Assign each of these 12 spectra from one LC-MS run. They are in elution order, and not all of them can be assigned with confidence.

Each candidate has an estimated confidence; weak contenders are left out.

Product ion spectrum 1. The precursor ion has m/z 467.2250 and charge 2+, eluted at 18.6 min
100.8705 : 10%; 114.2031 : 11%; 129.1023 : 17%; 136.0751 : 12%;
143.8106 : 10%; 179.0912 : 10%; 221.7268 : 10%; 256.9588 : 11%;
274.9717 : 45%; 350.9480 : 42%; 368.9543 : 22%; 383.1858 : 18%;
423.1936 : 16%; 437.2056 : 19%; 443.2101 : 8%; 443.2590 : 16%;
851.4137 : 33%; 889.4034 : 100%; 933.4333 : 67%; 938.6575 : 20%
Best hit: no reliable match

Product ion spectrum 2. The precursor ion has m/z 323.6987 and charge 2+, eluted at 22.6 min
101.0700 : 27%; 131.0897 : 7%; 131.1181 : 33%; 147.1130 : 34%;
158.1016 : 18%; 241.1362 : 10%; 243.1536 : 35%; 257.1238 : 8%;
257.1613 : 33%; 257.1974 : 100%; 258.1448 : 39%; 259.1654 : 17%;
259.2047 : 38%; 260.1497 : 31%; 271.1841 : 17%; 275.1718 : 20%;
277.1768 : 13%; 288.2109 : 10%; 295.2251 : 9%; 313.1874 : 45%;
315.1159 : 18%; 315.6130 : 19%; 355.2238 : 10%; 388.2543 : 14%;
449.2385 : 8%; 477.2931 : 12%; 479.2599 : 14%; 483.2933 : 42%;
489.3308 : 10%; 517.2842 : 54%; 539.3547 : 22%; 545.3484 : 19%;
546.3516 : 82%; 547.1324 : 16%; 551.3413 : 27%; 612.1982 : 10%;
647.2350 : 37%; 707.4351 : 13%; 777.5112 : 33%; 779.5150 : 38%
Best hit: unknown

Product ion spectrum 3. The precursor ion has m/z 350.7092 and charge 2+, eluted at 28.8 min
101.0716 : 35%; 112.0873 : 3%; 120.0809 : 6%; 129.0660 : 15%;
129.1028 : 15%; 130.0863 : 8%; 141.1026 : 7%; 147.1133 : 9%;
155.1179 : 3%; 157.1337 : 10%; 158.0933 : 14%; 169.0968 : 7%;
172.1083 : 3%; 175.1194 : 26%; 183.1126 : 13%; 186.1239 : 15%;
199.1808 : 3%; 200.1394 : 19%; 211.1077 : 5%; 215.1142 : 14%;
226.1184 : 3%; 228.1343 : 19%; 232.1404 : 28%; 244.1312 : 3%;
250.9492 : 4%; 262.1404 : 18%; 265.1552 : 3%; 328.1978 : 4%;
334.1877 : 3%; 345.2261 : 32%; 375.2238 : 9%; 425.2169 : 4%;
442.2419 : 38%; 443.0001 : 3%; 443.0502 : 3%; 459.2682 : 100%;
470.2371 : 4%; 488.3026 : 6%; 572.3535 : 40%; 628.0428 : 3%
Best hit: GALNIGR [90%]
Modified residues: none | Precursor error: +1.5 ppm
Peaks accounted for: 101.07 is a2, 112.09 is imm(R-NH3), 129.07 is b2, 158.09 is y1-NH3, 175.12 is y1, 200.14 is int LN-CO, 215.11 is y2-NH3, 228.13 is int LN, 232.14 is y2, 328.20 is y3-NH3, 345.23 is y3, 442.24 is y4-NH3, 459.27 is y4, 572.35 is y5

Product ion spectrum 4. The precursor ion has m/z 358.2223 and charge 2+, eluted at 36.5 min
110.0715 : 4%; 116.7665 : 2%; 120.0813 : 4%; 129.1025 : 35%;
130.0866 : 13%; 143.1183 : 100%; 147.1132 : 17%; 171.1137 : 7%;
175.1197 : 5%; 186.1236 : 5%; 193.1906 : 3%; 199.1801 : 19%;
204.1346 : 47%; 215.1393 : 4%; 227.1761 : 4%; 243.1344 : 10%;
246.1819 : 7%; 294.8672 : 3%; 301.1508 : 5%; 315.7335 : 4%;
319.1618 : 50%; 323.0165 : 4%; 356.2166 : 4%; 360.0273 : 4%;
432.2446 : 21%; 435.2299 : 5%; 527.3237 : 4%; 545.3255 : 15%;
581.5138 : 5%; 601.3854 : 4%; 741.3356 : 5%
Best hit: GILLDGK [90%]
Modified residues: none | Precursor error: +3.4 ppm
Peaks accounted for: 129.10 is y1-H2O, 130.09 is y1-NH3, 143.12 is a2, 147.11 is y1, 171.11 is b2, 186.12 is y2-H2O, 199.18 is int IL-CO, 204.13 is y2, 227.18 is int IL, 301.15 is y3-H2O, 319.16 is y3, 432.24 is y4, 527.32 is y5-H2O, 545.33 is y5

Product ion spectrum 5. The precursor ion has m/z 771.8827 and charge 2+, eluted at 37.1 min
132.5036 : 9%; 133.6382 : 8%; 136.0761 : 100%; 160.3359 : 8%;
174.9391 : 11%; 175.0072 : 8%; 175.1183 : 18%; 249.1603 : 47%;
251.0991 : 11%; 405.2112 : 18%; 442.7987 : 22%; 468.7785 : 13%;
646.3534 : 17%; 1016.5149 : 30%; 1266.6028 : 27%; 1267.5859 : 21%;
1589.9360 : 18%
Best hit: IYSYNQQGAITER [90%]
Modified residues: none | Precursor error: +2.2 ppm
Peaks accounted for: 136.08 is imm(Y), 175.12 is y1, 249.16 is a2, 405.21 is y3, 646.35 is y6, 1016.51 is y9, 1266.60 is y11

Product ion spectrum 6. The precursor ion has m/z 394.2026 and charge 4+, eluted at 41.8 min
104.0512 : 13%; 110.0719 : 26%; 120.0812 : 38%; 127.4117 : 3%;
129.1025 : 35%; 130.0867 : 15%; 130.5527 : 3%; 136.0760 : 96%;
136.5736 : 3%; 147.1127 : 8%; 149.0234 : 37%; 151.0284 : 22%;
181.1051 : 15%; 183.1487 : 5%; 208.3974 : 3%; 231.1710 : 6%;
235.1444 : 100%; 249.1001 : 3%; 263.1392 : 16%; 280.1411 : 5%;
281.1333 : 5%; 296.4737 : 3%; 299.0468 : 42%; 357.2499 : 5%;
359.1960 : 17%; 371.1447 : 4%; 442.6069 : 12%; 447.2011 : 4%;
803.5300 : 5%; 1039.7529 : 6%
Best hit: none found

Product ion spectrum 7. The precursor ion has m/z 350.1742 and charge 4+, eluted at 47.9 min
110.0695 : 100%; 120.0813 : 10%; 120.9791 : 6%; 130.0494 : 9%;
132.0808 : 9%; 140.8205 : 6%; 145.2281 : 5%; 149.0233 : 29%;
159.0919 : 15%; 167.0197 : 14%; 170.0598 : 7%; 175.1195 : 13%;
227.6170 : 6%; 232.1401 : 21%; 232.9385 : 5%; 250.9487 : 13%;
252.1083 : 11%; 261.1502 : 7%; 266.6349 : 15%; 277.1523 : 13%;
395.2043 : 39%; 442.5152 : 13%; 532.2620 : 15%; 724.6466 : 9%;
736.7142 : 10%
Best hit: DSWHNLLHYGR [90%]
Modified residues: none | Precursor error: +2.9 ppm
Peaks accounted for: 110.07 is imm(H), 159.09 is imm(W), 175.12 is y1, 232.14 is y2, 252.11 is int HN, 266.63 is y4^2, 395.20 is y3, 532.26 is y4

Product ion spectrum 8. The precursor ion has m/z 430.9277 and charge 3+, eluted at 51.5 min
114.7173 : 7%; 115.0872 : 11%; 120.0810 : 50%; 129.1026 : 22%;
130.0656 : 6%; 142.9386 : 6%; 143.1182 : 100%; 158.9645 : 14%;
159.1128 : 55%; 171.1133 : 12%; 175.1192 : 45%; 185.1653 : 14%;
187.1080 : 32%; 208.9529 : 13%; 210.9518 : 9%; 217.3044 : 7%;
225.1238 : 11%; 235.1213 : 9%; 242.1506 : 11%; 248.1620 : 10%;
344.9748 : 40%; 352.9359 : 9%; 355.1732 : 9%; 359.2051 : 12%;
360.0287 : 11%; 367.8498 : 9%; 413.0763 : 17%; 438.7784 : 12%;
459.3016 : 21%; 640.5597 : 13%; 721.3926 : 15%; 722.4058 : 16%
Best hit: unknown

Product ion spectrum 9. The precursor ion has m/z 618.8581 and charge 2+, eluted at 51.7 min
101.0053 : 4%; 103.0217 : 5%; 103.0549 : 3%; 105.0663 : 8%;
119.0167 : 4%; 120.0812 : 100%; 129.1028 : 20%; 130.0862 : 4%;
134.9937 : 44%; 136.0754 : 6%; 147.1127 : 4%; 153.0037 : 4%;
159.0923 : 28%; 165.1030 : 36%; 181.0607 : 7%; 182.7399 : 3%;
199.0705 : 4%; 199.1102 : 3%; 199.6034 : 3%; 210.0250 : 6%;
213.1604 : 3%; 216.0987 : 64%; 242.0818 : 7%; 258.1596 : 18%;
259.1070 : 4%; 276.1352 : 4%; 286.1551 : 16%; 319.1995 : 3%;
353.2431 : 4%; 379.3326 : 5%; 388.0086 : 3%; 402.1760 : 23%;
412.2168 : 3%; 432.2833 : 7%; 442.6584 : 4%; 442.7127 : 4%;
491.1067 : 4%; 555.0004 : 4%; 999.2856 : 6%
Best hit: no reliable match

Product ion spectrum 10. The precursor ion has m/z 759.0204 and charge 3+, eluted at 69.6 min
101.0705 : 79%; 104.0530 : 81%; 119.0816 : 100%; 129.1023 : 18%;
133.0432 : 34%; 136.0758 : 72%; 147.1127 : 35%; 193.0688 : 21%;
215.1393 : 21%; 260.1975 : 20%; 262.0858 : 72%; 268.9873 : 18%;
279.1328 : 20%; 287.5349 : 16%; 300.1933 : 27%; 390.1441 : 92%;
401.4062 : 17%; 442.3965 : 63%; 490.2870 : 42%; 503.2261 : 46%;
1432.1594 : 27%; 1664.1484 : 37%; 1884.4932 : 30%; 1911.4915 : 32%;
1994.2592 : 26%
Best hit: TC[+57.0215]QILNDMTC[+57.0215]SYNALTEIK [90%]
Modified residues: carbamidomethylation on C2 and carbamidomethylation on C10 | Precursor error: +2.8 ppm
Peaks accounted for: 101.07 is imm(Q), 104.05 is imm(M), 129.10 is y1-H2O, 133.04 is imm(C(cam)), 136.08 is imm(Y), 147.11 is y1, 215.14 is int LT, 260.20 is y2, 262.09 is b2, 390.14 is b3, 490.29 is y4, 503.23 is b4

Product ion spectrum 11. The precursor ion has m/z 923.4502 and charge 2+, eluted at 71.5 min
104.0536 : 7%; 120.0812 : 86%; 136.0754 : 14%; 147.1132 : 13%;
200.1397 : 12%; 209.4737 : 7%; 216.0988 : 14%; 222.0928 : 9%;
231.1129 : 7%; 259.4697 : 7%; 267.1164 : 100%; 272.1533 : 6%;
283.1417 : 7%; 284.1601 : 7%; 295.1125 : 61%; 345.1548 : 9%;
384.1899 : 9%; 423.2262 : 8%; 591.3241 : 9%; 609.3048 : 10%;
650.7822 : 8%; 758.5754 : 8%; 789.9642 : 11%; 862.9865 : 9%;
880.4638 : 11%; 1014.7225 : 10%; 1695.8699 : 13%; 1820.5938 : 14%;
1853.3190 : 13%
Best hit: MYVSPANTPLYWFEK [60%]
Peaks accounted for: 104.05 is imm(M), 120.08 is imm(F), 136.08 is imm(Y), 147.11 is y1, 216.10 is int NT, 267.12 is a2, 283.14 is int PAN, 284.16 is int VSP, 295.11 is b2, 384.19 is int PANT, 423.23 is y3, 609.30 is y4

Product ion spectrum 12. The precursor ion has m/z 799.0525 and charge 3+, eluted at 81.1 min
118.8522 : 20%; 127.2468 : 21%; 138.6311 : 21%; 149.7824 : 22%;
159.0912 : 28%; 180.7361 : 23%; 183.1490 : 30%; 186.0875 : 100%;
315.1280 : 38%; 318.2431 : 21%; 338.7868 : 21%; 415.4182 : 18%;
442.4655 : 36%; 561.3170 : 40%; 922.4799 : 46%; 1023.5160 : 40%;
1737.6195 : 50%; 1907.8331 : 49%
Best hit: not identified

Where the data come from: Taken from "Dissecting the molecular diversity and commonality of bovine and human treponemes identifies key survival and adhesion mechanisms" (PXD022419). Digestion enzyme: trypsin. Instrument of acquisition: Q Exactive.